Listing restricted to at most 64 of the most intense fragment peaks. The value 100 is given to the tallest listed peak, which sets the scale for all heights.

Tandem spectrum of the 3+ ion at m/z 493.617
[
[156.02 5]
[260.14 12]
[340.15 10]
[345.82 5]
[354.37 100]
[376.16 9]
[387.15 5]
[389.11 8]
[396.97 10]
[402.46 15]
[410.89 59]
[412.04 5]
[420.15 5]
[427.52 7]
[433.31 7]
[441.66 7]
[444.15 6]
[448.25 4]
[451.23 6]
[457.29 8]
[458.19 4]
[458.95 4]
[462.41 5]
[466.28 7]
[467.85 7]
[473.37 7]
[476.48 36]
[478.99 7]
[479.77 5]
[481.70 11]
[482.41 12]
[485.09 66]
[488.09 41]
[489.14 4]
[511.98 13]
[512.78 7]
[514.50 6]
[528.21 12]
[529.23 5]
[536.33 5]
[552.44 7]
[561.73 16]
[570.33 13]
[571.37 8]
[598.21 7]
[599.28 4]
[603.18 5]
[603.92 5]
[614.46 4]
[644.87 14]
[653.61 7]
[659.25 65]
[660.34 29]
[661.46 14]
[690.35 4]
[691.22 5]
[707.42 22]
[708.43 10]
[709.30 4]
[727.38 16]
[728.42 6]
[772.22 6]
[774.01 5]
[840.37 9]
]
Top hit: (+229.16)-ILNHIMAVTTH
Reliability: 98%
Elemental formula: C63[13C]4H112N17[15N]O17S
Bond coverage: 7 of 10
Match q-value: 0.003
Measured neutral mass: 1477.829 Da
Residues whose order the peaks leave open: I1-N3
Interpreted peaks:
ion	m/z
y1+	156.02
y4+	457.29
y5+	528.21
y6+	659.25
y7+	772.22
b3+	570.33
b4+	707.42
b4++	354.37
b5++	410.89
b6++	476.48
b7++	511.98
b8++	561.73
y3-H2O+	340.15
b4-NH3+	690.35
y5+ isotope	529.23
y6+ isotope	660.34
b4+ isotope	708.43

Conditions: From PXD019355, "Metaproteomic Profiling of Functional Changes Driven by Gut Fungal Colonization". The biological source of the sample is Mus musculus. Conditions of this sample: material: jejunal tissue. Digestion enzyme: trypsin. Peptides were fragmented with CID and the spectra were recorded on Orbitrap Fusion Lumos. Low-resolution MS/MS; allow 0.5 m/z on fragment masses.